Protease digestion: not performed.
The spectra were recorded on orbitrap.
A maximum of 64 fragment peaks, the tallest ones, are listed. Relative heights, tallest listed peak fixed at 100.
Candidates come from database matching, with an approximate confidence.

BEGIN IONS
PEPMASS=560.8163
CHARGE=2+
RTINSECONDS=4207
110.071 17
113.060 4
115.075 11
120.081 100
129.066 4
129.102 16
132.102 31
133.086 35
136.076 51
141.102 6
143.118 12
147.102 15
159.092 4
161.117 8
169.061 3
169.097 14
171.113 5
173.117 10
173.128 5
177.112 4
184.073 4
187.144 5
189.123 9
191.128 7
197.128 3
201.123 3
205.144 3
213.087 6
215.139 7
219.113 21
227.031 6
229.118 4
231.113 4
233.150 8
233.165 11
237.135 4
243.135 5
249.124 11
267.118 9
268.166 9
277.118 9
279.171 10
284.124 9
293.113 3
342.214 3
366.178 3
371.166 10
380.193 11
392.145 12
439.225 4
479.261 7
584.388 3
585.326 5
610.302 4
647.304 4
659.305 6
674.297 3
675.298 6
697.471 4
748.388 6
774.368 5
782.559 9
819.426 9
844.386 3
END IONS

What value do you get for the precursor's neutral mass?
Neutral mass = 2 × (m/z − 1.00728) = 1119.618 Da.

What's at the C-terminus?
Leucine or isoleucine, symbol L/I.

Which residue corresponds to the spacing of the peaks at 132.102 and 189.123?
Gap of 57.021 observed, consistent with residue mass 57.021 for glycine (G).

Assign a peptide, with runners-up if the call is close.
{"KEVDLYALGL": "confident"}

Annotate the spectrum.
[(132.102, "y1"), (136.076, "imm(Y)"), (171.113, "y2-H2O"), (189.123, "y2"), (585.326, "b5"), (748.388, "b6"), (819.426, "b7")]

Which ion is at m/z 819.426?
m/z 819.426 is labelled b7, which refers to the first 7 residues (KEVDLYA), charge 1+.

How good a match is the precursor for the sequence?
The calculated m/z comes out at 560.8161, for an error of +0.4 ppm.